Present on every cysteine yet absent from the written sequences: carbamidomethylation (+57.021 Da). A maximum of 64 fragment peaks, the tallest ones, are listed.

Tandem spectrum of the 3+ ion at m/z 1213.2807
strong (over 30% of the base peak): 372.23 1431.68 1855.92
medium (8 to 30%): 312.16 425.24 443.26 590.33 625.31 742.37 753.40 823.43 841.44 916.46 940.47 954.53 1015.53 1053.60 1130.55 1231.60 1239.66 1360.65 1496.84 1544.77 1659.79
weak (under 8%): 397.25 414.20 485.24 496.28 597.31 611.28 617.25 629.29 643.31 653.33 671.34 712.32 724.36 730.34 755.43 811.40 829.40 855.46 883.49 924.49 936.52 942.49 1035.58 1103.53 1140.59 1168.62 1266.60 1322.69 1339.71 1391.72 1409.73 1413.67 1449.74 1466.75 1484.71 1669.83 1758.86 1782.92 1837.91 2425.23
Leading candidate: VAGADAGSLVLVDATSGAGGLPVDIAETDVYYFAPQK (99%)
Mods: none
Calculated mass: 3636.8199 Da
Mass error: +0.1 ppm
Intensity explained: 78%
Bond coverage: 23 of 36
Protein match: Phosphoserine aminotransferase (serC2, A0ABY3Z034)
Residues: 160-196
Taxon: Streptomyces rimosus
Precursor neutral mass: 3636.820 Da
Order taken from the database: V1-D5, G7-S8, T15-L21, P35-K37
Explained peaks:
  312.16 int(PVD)
  372.23 y3
  414.20 b5
  443.26 y4
  485.24 b6
  496.28 int(PVDIA)
  590.33 y5
  611.28 b8-H2O
  629.29 b8
  724.36 b9-H2O
  742.37 b9
  753.40 y6
  823.43 b10-H2O
  841.44 b10
  916.46 y7
  936.52 b11-H2O
  954.53 b11
  1015.53 y8
  1035.58 b12-H2O
  1053.60 b12
  1130.55 y9
  1168.62 b13
  1231.60 y10
  1239.66 b14
  1322.69 b15-H2O
  1360.65 y11
  1409.73 b16-H2O
  1413.67 y12-H2O
  1431.68 y12
  1466.75 b17-H2O
  1544.77 y13
  1659.79 y14
  1758.86 y15
  1782.92 b21
  1837.91 y16-H2O
  1855.92 y16

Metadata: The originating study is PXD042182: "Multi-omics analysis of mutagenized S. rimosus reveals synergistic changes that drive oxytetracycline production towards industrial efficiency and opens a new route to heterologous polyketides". The sample comes from Streptomyces rimosus subsp. rimosus. The sample: material: cells. Protease for the digest: trypsin. Measured on Q Exactive HF. Charge deconvolution was applied to those fragments whose charge was readable.